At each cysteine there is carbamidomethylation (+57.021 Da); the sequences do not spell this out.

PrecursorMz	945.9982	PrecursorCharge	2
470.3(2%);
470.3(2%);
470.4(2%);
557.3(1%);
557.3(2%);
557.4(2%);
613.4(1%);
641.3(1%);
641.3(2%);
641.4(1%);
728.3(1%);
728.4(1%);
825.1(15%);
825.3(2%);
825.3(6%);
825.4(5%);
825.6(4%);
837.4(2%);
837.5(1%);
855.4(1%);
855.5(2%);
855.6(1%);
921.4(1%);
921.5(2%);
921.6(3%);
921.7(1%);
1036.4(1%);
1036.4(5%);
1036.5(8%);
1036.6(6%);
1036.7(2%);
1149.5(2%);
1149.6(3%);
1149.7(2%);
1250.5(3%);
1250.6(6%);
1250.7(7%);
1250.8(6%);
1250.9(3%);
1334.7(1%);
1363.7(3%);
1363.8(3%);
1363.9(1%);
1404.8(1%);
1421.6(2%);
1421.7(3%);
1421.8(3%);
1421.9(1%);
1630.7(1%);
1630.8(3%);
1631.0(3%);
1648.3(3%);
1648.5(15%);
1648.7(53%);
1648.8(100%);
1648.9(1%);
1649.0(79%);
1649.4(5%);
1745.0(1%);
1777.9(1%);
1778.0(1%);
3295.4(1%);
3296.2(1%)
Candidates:
#1 IEPGMITIDSNYSPIIK [99%]
Formula: C85H139N19O27S
Monoisotopic mass: 1889.9809 Da
From protein: DNA-directed RNA polymerase subunit alpha (rpoA, Q6MSP9)
Specificity: one end was not made by the enzyme
Matched peaks: 470.3 (y(4)), 557.4 (y(5)), 641.3 (b(6)), 825.1 (y(15) 2+), 837.4 (b(8)-H2O), 855.5 (b(8)), 921.6 (y(8)), 1036.5 (y(9)), 1149.6 (y(10)), 1250.7 (y(11)), 1334.7 (b(12)), 1363.7 (y(12)), 1421.7 (b(13)), 1631.0 (y(15)-H2O), 1648.8 (y(15)), 1745.0 (b(16))

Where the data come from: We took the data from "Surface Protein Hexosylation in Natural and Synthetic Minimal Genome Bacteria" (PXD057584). Species listed for the study: Mycoplasmoides genitalium G37 and Mycoplasma mycoides subsp. capri str. GM12. Sample conditions: strain: JCVI-Syn3A; material: membrane-enriched cell fraction; genotype: synthetic minimal genome; medium: SP4 medium with 3 mg/mL maltose; time: stationary phase; extract: trypsin/Lys-C digest, C18 cleanup. Protease for the digest: trypsin. Data were collected on LTQ Orbitrap Velos Pro. Fragment tolerance: 0.5 m/z.